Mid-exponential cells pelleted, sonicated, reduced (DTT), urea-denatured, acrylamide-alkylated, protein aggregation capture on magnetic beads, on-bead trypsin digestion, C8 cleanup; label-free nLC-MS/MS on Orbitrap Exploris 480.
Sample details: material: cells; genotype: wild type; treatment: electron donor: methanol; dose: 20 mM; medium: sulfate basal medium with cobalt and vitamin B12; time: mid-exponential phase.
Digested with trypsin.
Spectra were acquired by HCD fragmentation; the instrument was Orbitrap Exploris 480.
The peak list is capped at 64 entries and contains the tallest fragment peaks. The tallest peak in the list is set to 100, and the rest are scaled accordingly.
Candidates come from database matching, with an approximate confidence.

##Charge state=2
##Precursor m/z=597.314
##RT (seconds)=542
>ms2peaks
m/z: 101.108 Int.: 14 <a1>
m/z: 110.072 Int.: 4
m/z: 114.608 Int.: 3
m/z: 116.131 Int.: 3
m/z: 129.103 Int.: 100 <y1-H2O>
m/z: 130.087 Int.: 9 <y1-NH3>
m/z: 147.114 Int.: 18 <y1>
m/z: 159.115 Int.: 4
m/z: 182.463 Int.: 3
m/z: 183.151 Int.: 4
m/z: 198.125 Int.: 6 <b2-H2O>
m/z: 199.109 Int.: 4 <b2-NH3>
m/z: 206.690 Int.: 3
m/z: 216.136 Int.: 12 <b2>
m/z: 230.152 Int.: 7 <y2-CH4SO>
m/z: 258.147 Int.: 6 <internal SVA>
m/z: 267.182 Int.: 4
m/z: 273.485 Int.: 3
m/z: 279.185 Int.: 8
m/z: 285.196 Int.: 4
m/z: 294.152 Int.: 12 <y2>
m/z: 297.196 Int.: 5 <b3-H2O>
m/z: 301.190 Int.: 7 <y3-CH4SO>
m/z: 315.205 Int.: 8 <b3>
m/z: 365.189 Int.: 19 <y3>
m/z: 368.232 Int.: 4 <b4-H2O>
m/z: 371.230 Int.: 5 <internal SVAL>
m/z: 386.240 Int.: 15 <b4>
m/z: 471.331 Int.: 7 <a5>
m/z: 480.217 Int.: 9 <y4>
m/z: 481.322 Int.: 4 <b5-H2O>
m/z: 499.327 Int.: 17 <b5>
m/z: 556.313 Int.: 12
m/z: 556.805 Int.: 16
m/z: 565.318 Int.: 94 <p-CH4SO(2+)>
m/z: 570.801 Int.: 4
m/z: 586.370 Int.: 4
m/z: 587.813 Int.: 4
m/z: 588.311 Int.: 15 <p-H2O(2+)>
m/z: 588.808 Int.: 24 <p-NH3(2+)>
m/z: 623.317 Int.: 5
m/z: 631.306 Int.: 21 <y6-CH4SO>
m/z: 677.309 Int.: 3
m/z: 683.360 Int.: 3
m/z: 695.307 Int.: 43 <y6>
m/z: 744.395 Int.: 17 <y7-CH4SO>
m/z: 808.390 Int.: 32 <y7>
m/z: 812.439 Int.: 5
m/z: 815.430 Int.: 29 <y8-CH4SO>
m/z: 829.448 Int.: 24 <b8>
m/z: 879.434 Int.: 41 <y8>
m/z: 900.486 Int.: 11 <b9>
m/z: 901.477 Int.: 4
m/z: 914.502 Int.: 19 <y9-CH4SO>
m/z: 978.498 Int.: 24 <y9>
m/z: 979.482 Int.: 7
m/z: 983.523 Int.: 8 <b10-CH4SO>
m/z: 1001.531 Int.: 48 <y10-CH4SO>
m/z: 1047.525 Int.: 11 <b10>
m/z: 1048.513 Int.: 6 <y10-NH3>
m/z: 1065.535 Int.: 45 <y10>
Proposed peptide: KSVALSQDAM(ox)K (0.99)
Modified residues: oxidation on M10
Formula: C49H88N14O18S
Calculated monoisotopic mass: 1192.6122 Da
Explained intensity: 88%
Neutral mass: 1192.613 Da